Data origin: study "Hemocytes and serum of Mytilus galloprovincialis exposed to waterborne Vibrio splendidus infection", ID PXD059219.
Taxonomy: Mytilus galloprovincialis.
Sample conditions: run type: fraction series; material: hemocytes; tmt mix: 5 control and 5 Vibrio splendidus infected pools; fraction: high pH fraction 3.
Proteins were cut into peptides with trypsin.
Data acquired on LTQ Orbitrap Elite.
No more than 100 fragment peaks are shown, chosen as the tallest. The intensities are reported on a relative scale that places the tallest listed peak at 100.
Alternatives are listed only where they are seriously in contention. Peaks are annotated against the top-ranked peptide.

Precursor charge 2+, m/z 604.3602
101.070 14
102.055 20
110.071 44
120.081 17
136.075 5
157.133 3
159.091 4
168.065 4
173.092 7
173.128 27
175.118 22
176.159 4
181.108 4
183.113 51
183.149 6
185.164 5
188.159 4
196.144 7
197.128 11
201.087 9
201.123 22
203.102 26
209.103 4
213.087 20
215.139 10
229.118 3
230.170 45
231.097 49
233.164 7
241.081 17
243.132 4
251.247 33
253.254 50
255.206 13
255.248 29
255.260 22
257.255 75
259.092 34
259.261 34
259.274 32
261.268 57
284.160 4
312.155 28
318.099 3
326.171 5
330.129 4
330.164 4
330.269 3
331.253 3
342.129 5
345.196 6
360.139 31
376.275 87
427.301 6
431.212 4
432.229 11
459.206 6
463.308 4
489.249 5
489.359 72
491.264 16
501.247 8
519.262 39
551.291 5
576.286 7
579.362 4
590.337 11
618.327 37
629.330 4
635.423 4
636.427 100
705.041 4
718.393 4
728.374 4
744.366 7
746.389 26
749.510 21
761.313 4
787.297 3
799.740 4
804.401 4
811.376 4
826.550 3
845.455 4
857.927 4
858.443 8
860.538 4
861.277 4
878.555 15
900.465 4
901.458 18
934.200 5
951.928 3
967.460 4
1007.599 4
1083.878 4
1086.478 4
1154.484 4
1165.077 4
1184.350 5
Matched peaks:
y1 +K[TMT6plex] 376.28
y2 +L 489.36
y3 +F 636.43
y4 +I 749.51
y5 +E 878.56
y6 +E 1007.60
b2 +VT 201.12
b3 +E 330.16
b4 +E 459.21
y5-H2O 860.54
b2-H2O 183.11
b3-H2O 312.16
a2 173.13
a4 431.21
int. TEE-H2O 342.13
int. TEE 360.14
immonium E 102.06
immonium F 120.08
intact tag 230.17
Putative IDs: {"VTEEIFLK[TMT6plex]": "confident"}
Mods: a TMT 6/10/11-plex tag on K8 | Theoretical neutral mass: 1206.7063 Da | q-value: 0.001 | Residues the ladder does not order: V1-T2